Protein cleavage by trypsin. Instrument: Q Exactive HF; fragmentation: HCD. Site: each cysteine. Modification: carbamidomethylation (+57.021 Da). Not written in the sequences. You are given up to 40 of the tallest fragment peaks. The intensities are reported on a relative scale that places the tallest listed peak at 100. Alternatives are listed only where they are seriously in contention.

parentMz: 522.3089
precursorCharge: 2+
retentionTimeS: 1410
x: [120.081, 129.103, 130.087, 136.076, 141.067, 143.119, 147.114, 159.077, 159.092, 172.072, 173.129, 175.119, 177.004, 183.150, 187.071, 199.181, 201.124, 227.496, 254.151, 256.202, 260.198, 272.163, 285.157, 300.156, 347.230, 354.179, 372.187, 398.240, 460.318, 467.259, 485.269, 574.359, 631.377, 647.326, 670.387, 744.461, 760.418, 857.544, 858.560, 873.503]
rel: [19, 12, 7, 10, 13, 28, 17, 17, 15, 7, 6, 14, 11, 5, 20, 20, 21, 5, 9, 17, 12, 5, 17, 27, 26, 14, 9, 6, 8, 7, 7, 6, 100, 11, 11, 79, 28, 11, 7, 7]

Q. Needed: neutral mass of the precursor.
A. Using (m/z − 1.00728) × 2, the mass is 1042.603 Da.

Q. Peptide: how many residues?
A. Length: 10 residues.

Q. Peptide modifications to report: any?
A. No, none to report.

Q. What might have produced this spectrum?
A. ADILGNISLK (0.99)

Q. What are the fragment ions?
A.
ion	m/z
y1-H2O	129.103
y1-NH3	130.087
y1	147.114
a2	159.077
int. GN	172.072
int. IS-CO	173.129
b2	187.071
int. IS	201.124
y2	260.198
a3	272.163
int. LGN	285.157
b3	300.156
y3	347.230
int. GNIS	372.187
int. ILGN	398.240
y4	460.318
y5	574.359
y6	631.377
y7	744.461
y8	857.544

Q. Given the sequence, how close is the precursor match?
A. The calculated m/z is 522.3084, so the error is +0.9 ppm.

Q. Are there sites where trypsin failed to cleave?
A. No missed cleavages.

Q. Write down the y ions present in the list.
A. y1, y2, y3, y4, y5, y6, y7 and y8.